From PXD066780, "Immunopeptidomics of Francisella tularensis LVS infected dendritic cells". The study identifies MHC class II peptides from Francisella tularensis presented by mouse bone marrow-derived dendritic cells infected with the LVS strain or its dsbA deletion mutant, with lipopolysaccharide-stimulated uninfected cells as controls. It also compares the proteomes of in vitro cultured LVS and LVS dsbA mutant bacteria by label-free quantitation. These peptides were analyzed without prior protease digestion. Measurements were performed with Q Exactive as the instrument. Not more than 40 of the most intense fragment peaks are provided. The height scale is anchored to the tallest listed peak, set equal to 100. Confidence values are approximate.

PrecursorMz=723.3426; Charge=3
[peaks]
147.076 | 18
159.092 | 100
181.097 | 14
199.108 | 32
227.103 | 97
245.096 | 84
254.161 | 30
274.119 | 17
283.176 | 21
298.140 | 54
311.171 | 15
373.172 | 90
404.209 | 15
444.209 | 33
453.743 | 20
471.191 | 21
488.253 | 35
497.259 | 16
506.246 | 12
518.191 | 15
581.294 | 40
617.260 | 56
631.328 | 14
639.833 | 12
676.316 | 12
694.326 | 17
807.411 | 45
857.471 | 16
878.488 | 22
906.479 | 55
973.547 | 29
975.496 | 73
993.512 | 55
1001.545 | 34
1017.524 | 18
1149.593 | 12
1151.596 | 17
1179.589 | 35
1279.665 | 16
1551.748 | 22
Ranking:
1. RPHDTSLVSWVGSEPM(ox)PEAG (99%)
Error: +2.6 ppm
Share of listed intensity explained: 82%
Bond coverage: 11 of 19
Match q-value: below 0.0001
Protein: Transmembrane protein C16orf54 homolog (Q8C708)
Position in protein: 161-180
Organism: Mus musculus
Stretches of unproven order: R1-P2, H3-D4, T5-S6, G12-E14, P15-M16, P17-E18, A19-G20
Explained peaks: 147.08: y2, 159.09: imm(W), 199.11: internal EP-CO, 227.10: internal EP, 245.10: internal PM(ox), 254.16: b2, 274.12: internal SW, 298.14: internal PEA, 373.17: y4, 404.21: b7^2+, 453.74: b8^2+, 471.19: internal EPM(ox)P, 488.25: b9-H2O^2+, 497.26: b9^2+, 506.25: b4, 581.29: b10-H2O^2+, 617.26: y6, 639.83: b11^2+, 676.32: b6-H2O, 694.33: b6, 807.41: b7, 878.49: a8, 906.48: b8, 975.50: b9-H2O, 993.51: b9, 1151.60: a10, 1179.59: b10, 1551.75: b14